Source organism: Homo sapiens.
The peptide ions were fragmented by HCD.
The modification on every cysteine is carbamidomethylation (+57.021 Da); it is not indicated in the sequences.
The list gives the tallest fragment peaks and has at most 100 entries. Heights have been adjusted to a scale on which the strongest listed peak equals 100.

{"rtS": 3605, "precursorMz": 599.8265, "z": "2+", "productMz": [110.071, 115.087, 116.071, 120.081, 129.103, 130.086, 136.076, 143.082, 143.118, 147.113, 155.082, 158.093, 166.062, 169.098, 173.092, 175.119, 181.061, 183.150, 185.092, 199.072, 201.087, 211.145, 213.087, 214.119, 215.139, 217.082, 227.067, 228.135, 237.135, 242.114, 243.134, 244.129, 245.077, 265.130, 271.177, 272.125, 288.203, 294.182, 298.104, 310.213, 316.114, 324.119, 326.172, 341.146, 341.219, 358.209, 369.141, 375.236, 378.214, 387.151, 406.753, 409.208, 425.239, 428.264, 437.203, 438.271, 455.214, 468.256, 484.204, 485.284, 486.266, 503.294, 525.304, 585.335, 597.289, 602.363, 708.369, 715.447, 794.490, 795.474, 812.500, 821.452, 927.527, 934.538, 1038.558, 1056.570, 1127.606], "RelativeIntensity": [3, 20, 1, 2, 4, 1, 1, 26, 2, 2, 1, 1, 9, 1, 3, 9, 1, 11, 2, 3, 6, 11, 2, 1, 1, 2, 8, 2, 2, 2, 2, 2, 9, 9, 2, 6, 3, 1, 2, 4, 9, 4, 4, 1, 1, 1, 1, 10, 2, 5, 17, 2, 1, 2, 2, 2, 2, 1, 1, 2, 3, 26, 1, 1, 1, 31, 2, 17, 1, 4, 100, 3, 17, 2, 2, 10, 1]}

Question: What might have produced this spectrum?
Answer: AAEDPLVQSLR (very strong)

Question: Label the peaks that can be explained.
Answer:
175.119,y1
288.203,y2
375.236,y3
503.294,y4
602.363,y5
715.447,y6
812.500,y7
406.753,y7++
927.527,y8
1056.570,y9
1127.606,y10
143.082,b2
272.125,b3
387.151,b4
484.204,b5
597.289,b6
158.093,y1-NH3
271.177,y2-NH3
358.209,y3-NH3
485.284,y4-H2O
486.266,y4-NH3
585.335,y5-NH3
794.490,y7-H2O
795.474,y7-NH3
1038.558,y9-H2O
369.141,b4-H2O
115.087,a2
244.129,a3
173.092,internal AE-CO
183.150,internal PL-CO
185.092,internal DP-CO
201.087,internal AE
211.145,internal PL
213.087,internal DP
217.082,internal ED-CO
227.067,internal ED-H2O
228.135,internal VQ
245.077,internal ED
298.104,internal AED-H2O
310.213,internal PLV
316.114,internal AED
326.172,internal DPL
341.219,internal LVQ
425.239,internal DPLV
438.271,internal PLVQ
455.214,internal EDPL
525.304,internal PLVQS

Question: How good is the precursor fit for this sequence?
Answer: Expected m/z 599.8250; deviation +2.6 ppm.

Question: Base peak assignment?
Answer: The annotation at m/z 812.500 is y7, which stands for the last 7 residues (PLVQSLR), charge 1+.

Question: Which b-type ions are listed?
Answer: b2, b3, b4, b5 and b6.